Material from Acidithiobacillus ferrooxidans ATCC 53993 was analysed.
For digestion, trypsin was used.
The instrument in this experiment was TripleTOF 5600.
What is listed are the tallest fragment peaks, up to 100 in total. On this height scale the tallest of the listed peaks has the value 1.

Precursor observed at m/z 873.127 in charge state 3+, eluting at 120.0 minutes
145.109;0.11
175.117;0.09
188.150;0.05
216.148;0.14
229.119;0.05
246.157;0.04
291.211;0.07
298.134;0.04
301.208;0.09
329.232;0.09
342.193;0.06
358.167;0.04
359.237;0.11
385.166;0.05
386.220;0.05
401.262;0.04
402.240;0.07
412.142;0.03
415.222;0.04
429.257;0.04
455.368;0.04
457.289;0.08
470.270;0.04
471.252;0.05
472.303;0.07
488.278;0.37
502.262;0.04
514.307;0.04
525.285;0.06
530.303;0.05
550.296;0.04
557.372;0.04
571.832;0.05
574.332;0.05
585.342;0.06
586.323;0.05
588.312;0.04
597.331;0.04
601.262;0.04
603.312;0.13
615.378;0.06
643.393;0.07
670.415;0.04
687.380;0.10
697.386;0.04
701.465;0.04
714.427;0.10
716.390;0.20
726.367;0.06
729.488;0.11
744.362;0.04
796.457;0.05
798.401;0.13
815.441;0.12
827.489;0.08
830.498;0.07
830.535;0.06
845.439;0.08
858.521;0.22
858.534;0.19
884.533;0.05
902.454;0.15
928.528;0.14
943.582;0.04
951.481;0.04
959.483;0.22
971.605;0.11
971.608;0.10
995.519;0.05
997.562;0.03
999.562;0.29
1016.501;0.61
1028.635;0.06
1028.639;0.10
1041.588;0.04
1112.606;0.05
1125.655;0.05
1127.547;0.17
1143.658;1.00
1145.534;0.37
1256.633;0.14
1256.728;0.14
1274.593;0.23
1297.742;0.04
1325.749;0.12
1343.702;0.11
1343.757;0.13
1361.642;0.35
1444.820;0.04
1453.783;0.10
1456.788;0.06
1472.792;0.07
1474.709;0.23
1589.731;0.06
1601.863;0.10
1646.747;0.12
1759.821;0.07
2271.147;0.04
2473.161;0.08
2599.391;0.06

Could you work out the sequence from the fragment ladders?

In neutral form, the 3+ precursor at m/z 873.127 has a mass of 2616.359 Da.

Reading from the C-terminal end, the y series starts at water plus a proton (19.018):
y1 175.117: +156.099 = R
y2 246.157: +71.040 = A
y3 359.237: +113.080 = L/I
y4 488.278: +129.041 = E
y5 603.312: +115.034 = D
y6 716.390: +113.078 = L/I
y7 845.439: +129.049 = E
y8 902.454: +57.015 = G
y9 959.483: +57.029 = G
y10 1016.501: +57.018 = G
y11 1145.534: +129.033 = E
y12 1274.593: +129.059 = E
y13 1361.642: +87.049 = S
y14 1474.709: +113.067 = L/I
y15 1589.731: +115.022 = D
y16 1646.747: +57.016 = G
y17 1759.821: +113.074 = L/I
From the end of the y ladder to the whole peptide (MH+): 857.55 = a gap, not read here

The b ions, taken from the N-terminus, build up from a proton (1.007):
b1 216.148: +215.141 = A with the terminal +144.10
b2 329.232: +113.084 = L/I
b3 457.289: +128.057 = Q
b4 729.488: +272.199 = K(+144.10)
b5 858.534: +129.046 = E
b6 971.608: +113.074 = L/I
b7 1028.635: +57.027 = G
b8 1143.658: +115.023 = D
b9 1256.728: +113.070 = L/I
b10 1343.757: +87.029 = S
b11 1472.792: +129.035 = E

Match: [iTRAQ4plex]-AIQK[iTRAQ4plex]ELGDLSEEGGGELDELAR, calculated mass 2616.349 Da. The masses do not tell L from I, so that choice is not read from the ladders.

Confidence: near certain
Annotated peaks: b8 1143.658 | y10 1016.501 | y11 1145.534 | y4 488.278 | y13 1361.642 | y12 1274.593 | y14 1474.709 | y9 959.483 | y6 716.390 | b5 858.534 | y11-H2O 1127.547 | y8 902.454 | b1 216.148 | b9 1256.728 | y5 603.312 | b10 1343.757 | b10-H2O 1325.749 | y16 1646.747 | whole tag 145.109 | y3 359.237 | b4 729.488 | b12 1601.863 | b6 971.608 | b2 329.232 | y1 175.117 | b3 457.289 | y7 845.439 | b11 1472.792 | internal-IQK[iTRAQ4plex]E 643.393 | y17 1759.821 | a5 830.535 | b7 1028.635 | y15 1589.731 | a1 188.150 | internal-QK[iTRAQ4plex]E 530.303 | internal-DL 229.119 | b8-H2O 1125.655 | y4-NH3 471.252 | y20-H2O 2271.147 | y2 246.157 | a11 1444.820 | y4-H2O 470.270 | internal-QK[iTRAQ4plex] 401.262 | b16^2 951.481